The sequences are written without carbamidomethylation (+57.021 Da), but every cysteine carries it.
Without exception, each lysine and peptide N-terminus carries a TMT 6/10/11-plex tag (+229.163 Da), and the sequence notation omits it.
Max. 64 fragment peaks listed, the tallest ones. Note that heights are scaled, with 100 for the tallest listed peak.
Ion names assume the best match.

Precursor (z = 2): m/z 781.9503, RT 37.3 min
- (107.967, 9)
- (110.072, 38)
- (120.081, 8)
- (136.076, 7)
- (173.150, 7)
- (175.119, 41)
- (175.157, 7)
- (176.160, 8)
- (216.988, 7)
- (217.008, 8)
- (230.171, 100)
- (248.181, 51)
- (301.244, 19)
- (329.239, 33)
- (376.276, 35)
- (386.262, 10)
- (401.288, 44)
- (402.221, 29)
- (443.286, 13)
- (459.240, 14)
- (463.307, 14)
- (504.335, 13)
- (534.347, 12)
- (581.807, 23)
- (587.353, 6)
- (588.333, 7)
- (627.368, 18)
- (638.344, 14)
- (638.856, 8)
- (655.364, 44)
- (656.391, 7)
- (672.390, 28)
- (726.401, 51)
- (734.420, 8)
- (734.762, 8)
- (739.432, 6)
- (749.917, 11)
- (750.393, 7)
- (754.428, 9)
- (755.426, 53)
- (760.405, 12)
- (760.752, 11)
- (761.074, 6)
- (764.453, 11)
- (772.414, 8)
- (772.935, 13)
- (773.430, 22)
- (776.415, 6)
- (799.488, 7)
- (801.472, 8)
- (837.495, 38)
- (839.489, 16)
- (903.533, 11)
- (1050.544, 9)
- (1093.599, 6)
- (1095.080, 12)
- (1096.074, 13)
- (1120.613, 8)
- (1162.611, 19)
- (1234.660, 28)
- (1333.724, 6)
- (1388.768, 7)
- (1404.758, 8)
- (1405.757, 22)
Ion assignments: y1 (175.119), y3 (401.288), y5 (587.353), y7 (837.495), y10 (1120.613), y12 (1234.660), b1 (329.239), b2 (386.262), b3 (443.286), b6 (726.401), b7 (839.489), b10 (1162.611), b10(2+) (581.807), b11(2+) (638.344), b12 (1388.768), a1 (301.244), precursor-H2O(2+) (772.935), precursor-NH3(2+) (773.430), immonium H (110.072), tag ion (230.171)
Putative peptide: VGGPADLHADLLR
Certainty: firm, 99%
PTMs: only the fixed ones | Molecular formula: C66[13C]4H116N19[15N]O20 | Calculated monoisotopic mass: 1561.8779 Da | Intensity explained: 48% | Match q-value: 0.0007 | From protein: Succinate-semialdehyde dehydrogenase, mitochondrial (Aldh5a1, P51650) | Position in protein: 36-48 | Measured neutral mass: 1561.886 Da | Stretches of unproven order: P4-D6, A9-D10

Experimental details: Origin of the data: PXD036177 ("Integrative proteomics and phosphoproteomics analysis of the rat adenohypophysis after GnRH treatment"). Source species: Rattus norvegicus. The protein sample was treated with trypsin for digestion. Note that the data were acquired on Q Exactive HF with HCD fragmentation.